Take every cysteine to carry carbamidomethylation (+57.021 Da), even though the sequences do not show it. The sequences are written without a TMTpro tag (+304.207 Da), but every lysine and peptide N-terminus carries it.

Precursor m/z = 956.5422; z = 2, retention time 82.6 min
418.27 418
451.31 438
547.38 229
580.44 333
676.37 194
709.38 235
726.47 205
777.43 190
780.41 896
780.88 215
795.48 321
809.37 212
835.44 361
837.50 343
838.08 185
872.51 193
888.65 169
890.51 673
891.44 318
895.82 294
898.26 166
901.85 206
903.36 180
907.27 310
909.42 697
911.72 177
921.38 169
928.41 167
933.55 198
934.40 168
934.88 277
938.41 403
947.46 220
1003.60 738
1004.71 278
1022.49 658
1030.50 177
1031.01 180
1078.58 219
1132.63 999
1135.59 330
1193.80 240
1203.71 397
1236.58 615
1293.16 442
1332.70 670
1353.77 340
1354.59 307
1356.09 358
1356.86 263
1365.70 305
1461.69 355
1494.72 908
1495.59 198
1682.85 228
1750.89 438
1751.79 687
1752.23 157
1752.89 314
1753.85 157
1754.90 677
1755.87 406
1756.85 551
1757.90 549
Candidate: IEETLLEAEEK - 0.99
Mods: only the fixed ones | Explained intensity: 50% | Bonds covered: 10 of 10 | Measured neutral mass: 1911.070 Da | Residues the ladder does not order: none
Assignments:
1132.63	b7
1494.72	y10
780.41	y4
1003.60	b6
909.42	y5
890.51	b5
1332.70	b9
1022.49	y6
1236.58	y8
451.31	y1
418.27	b1
1203.71	b8
1461.69	b10
580.44	y2
1135.59	y7
891.44	b5 M+1
1365.70	y9
1004.71	b6 M+1
709.38	y3
547.38	b2
947.46	precursor-H2O(2+)
1495.59	y10 M+1
676.37	b3
872.51	b5-H2O
777.43	b4

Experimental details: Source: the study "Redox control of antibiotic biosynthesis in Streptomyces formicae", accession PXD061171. The biological material was derived from Streptomyces formicae. Recorded for this sample: material: whole-cell biomass; medium: SFM agar; time: 5 days growth. Cleavage enzyme: trypsin. Tandem mass spectra were obtained on Orbitrap Eclipse by means of CID fragmentation. Fragment masses are of low resolution, good to about 0.5 m/z.